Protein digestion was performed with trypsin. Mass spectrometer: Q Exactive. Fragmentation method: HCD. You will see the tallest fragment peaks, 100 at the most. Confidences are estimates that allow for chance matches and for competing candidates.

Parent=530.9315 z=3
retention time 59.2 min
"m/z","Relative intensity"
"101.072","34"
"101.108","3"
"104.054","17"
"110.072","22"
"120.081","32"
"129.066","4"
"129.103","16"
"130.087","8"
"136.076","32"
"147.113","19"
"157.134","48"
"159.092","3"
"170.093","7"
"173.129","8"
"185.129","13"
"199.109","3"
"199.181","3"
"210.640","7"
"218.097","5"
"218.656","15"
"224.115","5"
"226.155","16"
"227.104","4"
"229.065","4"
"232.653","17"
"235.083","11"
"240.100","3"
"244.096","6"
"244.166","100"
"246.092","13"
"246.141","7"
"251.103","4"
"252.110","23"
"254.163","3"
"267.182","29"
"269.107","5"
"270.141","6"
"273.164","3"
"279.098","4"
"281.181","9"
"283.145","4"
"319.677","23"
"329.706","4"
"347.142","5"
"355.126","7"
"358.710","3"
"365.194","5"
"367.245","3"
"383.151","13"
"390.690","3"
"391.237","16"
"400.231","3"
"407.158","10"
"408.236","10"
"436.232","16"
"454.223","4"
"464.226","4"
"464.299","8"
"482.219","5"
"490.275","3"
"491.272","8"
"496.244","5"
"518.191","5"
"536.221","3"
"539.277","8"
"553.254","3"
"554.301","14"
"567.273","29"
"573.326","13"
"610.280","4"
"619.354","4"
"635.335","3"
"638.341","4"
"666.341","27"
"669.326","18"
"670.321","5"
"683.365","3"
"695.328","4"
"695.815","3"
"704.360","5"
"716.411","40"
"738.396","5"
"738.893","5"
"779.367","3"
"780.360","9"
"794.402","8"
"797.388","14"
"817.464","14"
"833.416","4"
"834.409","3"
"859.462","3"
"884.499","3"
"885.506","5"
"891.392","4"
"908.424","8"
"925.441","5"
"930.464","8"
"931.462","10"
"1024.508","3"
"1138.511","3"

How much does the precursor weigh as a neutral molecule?
Subtract 1.00728 from the m/z and multiply the result by 3: 1589.773 Da.

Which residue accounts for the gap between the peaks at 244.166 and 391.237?
Between the peaks lies a gap of 147.071, matching phenylalanine (F), for which the residue mass is 147.068.

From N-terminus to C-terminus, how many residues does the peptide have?
The peptide has 13 residues.

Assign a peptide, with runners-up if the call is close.
1. ALNHMVQQDYFPK [confident]

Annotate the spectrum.
m/z 101.072: immonium Q
m/z 101.108: immonium K
m/z 104.054: immonium M
m/z 110.072: immonium H
m/z 120.081: immonium F
m/z 129.103: y1-H2O
m/z 130.087: y1-NH3
m/z 136.076: immonium Y
m/z 147.113: y1
m/z 157.134: a2
m/z 185.129: b2
m/z 224.115: internal NH-CO
m/z 226.155: y2-H2O
m/z 244.096: internal QD
m/z 244.166: y2
m/z 251.103: internal DY-CO
m/z 252.110: internal NH
m/z 269.107: internal HM
m/z 279.098: internal DY
m/z 365.194: internal LNH
m/z 383.151: internal NHM
m/z 391.237: y3
m/z 407.158: internal QDY
m/z 408.236: a4
m/z 436.232: b4
m/z 454.223: y7-H2O(2+)
m/z 482.219: internal NHMV
m/z 539.277: a5
m/z 554.301: y4
m/z 567.273: b5
m/z 666.341: b6
m/z 669.326: y5
m/z 780.360: y6-NH3
m/z 794.402: b7
m/z 797.388: y6
m/z 908.424: y7-NH3
m/z 925.441: y7
m/z 1024.508: y8

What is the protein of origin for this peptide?
Ran GTPase-activating protein 1 (RANGAP1, P46060), residues 541 to 553.

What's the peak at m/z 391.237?
m/z 391.237 is labelled y3, which refers to the last 3 residues (FPK), charge 1+.

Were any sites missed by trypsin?
Zero missed sites.